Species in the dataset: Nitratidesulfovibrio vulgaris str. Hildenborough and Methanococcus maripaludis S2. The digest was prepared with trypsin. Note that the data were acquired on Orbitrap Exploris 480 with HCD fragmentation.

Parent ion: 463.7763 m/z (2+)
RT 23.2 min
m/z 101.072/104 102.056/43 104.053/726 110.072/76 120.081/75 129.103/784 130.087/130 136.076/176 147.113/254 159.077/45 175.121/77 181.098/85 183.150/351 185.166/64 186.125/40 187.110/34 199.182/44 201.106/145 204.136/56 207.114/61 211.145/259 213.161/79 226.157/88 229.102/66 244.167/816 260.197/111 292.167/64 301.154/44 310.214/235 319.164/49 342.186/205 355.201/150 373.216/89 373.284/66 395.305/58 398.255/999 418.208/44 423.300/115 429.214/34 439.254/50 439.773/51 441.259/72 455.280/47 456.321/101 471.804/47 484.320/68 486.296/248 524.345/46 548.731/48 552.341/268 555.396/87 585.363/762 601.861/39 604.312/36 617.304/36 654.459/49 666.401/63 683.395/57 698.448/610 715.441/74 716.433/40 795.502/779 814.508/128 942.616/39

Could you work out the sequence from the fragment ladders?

The precursor appears at m/z 463.7763 with charge 2+; its neutral mass is 925.538 Da.

Here is the y series, read from the C-terminus and starting from water plus a proton (19.018):
y1 147.113: +128.095 = K
y2 244.167: +97.054 = P
y4 486.296: +242.129 = a gap that fits E + L/I, or K + N (order open)
y5 585.363: +99.067 = V
y6 698.448: +113.085 = L/I
y7 795.502: +97.054 = P
Between the last y ion and the whole peptide (MH+): 131.04 = M

b series, reading in from the N-terminus, initial value a proton (1.007):
b2 229.102: +228.095 = a gap that fits D + L/I, or E + V, or M + P, or N + N (order open)
b3 342.186: +113.084 = L/I
b4 441.259: +99.073 = V

Partial sequence: MPLV[242.129 Da]PK. I and L are not distinguished.

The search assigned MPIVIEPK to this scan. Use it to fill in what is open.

The gap of 242.129 is IE, calculated 242.127.
The peptide's calculated mass is 925.531 Da.

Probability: 0.99
Assigned peaks:
- imm E, 102.056
- imm M, 104.053
- y1-H2O+, 129.103
- y1-NH3+, 130.087
- y1+, 147.113
- int PI-CO, 183.150
- int IV-CO, 185.166
- a2+, 201.106
- int PI, 211.145
- int IV, 213.161
- y2-H2O+, 226.157
- b2+, 229.102
- y2+, 244.167
- int PIV, 310.214
- b3+, 342.186
- y3-H2O+, 355.201
- y7++, 398.255
- int PIVI, 423.300
- int VIEP, 439.254
- b4+, 441.259
- y4+, 486.296
- int PIVIE, 552.341
- y5+, 585.363
- y6+, 698.448
- y7+, 795.502